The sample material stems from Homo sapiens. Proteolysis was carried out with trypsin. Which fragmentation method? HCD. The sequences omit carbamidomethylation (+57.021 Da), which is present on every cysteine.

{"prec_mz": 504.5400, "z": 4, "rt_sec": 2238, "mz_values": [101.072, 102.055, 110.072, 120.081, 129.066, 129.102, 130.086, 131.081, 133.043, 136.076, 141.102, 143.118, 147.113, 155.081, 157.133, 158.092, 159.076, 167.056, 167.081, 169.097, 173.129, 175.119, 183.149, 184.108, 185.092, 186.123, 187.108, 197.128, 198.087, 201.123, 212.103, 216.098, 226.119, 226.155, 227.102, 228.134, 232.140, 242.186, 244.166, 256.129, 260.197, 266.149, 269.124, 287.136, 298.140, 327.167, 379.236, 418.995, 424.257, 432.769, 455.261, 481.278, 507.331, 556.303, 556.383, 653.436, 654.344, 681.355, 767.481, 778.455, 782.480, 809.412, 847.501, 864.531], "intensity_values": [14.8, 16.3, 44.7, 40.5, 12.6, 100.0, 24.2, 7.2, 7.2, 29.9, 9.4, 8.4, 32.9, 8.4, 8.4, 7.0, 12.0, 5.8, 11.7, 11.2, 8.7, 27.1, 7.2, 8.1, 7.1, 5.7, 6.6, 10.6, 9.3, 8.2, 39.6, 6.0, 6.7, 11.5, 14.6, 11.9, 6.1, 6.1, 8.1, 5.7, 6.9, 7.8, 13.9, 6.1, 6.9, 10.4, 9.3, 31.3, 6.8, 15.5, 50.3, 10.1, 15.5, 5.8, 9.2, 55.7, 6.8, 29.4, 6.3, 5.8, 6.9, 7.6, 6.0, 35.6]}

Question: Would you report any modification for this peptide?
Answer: No, there is none to report.

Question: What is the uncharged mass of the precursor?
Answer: M = (m/z − 1.00728) × 4 = 2014.131 Da.

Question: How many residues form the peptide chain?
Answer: Number of residues: 21.

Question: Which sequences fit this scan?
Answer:
#1 KPSAAPEAGASALPNPPALKK [98%]

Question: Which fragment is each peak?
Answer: immonium E = 102.055 | y1-H2O = 129.102 | y1-NH3 = 130.086 | y1 = 147.113 | internal GAS-H2O = 198.087 | internal GAS = 216.098 | b2 = 226.155 | b5^2 = 228.134 | internal PSA = 256.129 | internal PPA = 266.149 | internal AGAS = 287.136 | internal APE = 298.140 | internal PSAA = 327.167 | y11^3 = 379.236 | y8-NH3^2 = 424.257 | y8^2 = 432.769 | b5 = 455.261 | internal PPALK = 507.331 | y5 = 556.383 | y6 = 653.436 | b7 = 681.355 | y7 = 767.481 | b9 = 809.412 | y8-NH3 = 847.501 | y8 = 864.531

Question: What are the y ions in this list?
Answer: y1, y5, y6, y7, y8 and y11.